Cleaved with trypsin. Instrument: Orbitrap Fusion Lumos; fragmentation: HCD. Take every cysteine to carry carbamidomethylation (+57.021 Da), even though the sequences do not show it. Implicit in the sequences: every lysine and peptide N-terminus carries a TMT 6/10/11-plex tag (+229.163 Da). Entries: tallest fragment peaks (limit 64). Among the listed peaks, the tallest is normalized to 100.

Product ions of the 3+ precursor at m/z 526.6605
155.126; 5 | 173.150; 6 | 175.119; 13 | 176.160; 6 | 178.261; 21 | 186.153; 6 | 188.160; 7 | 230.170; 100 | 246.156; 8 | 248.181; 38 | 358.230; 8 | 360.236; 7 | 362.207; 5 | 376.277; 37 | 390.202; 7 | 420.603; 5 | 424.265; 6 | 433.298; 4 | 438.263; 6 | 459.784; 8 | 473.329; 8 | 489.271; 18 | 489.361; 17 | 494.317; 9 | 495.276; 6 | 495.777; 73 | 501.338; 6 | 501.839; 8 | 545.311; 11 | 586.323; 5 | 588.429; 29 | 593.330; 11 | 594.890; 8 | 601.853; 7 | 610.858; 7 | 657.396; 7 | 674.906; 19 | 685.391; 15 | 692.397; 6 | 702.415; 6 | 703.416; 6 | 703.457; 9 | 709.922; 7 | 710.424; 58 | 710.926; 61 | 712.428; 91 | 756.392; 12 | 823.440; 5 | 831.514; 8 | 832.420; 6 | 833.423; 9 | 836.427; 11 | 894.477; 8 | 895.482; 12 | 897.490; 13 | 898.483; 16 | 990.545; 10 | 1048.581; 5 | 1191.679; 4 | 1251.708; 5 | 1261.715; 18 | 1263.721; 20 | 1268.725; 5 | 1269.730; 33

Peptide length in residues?
The peptide has 7 residues.

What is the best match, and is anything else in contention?
CKQDVLK - near certain, 99%

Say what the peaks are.
intact tag = 230.170 | b4++ = 495.777 | y1 = 376.277 | y3 = 588.429 | y2 = 489.361 | b5++ = 545.311 | b4 = 990.545 | y4 = 703.457 | y6++ = 594.890 | y5 = 831.514 | b6++ = 601.853 | b1 = 390.202 | b3++ = 438.263 | a1 = 362.207

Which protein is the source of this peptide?
Protein kinase C and casein kinase substrate in neurons 2 (Pacsin2, A0A8C2MPA4), residues 197 to 203.

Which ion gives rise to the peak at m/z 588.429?
m/z 588.429 is identified as y3, representing the last 3 residues (VLK), charge 1+.

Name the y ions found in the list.
y1, y2, y3, y4, y5 and y6.

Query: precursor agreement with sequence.
The calculated m/z equals 526.6599; accordingly, the error equals +1.1 ppm.